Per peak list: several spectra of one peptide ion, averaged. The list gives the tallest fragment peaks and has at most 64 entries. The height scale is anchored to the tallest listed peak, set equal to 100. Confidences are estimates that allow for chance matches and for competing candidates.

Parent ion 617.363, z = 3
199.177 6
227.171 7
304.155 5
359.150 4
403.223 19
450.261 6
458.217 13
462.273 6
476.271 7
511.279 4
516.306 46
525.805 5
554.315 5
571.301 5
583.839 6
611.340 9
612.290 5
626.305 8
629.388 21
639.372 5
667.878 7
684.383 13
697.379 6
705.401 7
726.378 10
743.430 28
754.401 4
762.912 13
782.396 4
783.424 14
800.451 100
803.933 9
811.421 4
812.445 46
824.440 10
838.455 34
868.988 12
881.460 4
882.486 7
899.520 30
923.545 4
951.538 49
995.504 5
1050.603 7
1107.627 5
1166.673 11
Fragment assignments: 304.16: y2 +ER, 403.22: y3 +V, 516.31: y4 +L, 629.39: y5 +L, 743.43: y6 +N, 800.45: y7 +G, 899.52: y8 +V, 450.26: y8++, 1166.67: y11 +PGL, 583.84: y11++, 705.40: y13++ +KD, 762.91: y14++ +D, 812.45: y15++ +V, 868.99: y16++ +L, 227.17: b2 +LL, 684.38: b6, 838.46: b8 +PG, 951.54: b9 +L, 476.27: b9++, 1050.60: b10 +V, 525.81: b10++, 1107.63: b11 +G, 554.32: b11++, 611.34: b12++ +N, 667.88: b13++ +L, 783.42: y7-NH3, 882.49: y8-NH3, 754.40: y14-NH3++, 803.93: y15-NH3++, 199.18: a2, 923.55: a9, 359.15: int(DKD), 458.22: int(VDKD)
Top candidate: LLVDKDPGLVGNLLVER 99%
Modifications: none
Molecular formula: C83H144N22O25
Theoretical neutral mass: 1849.0673 Da
Explained intensity: 88%
Cleavages seen: 13 of 16
Order not shown by the fragments: K5-D6, P7-G8, E16-R17

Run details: The sample originates from Zea mays. Which fragmentation method? CID.